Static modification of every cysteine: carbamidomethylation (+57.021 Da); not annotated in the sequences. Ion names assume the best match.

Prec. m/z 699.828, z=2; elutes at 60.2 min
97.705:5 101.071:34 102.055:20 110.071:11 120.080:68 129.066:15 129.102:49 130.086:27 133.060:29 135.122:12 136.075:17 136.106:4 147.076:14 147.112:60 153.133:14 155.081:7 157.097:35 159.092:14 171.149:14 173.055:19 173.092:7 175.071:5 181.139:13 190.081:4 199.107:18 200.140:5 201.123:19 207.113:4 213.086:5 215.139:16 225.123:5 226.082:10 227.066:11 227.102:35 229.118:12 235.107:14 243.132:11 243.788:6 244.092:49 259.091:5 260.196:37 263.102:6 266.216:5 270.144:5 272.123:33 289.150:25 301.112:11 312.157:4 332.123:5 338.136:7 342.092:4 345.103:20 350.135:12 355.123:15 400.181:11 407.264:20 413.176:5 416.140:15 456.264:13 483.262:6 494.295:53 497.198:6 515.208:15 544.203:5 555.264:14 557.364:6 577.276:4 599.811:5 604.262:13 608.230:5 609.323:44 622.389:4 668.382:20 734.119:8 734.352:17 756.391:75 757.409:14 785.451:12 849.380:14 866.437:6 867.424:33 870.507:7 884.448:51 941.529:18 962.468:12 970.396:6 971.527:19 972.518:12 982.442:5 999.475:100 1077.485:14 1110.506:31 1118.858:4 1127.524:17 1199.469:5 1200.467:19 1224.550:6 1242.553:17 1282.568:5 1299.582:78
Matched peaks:
101.071	imm Q
120.080	imm F
129.102	a_2+
130.086	y_1-NH3+
147.112	y_1+
157.097	b_2+
173.055	internal-GD
207.113	internal-SF-CO
235.107	internal-SF
244.092	internal-DQ
260.196	y_2+
263.102	internal-FD
272.123	b_3+
301.112	internal-GDQ
332.123	internal-FDS-H2O
350.135	internal-FDS
400.181	b_4+
407.264	y_3+
416.140	internal-GDQD
494.295	y_4+
497.198	b_5-H2O+
515.208	b_5+
555.264	y_9-H2O++
609.323	y_5+
756.391	y_6+
866.437	y_7-H2O+
867.424	y_7-NH3+
884.448	y_7+
982.442	y_8-NH3+
999.475	y_8+
1110.506	y_9-NH3+
1127.524	y_9+
1224.550	y_10-H2O+
1242.553	y_10+
1299.582	y_11+
Top candidate: VGDQDQFDSFLK (0.99)
Chemical formula: C62H91N15O22 | Monoisotopic mass: 1397.6463 Da | Intensity explained: 60% | Bond coverage: 11 of 11 | Protein: Aminopeptidase B (RNPEP, Q9H4A4) | Neutral mass: 1397.641 Da | Order not fixed by the main ion series: none

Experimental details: The origin of the sample is Homo sapiens. The sample: strain: HCA2-hTert; material: primary fibroblasts; genotype: ATG7 knockout; treatment: heavy SILAC labeling (13C6 Arg, 13C6 Lys); time: 6 days of labeling; medium: SILAC MEM with 15% dialyzed FBS; setting: confluent quiescent culture. The fragments were produced by HCD.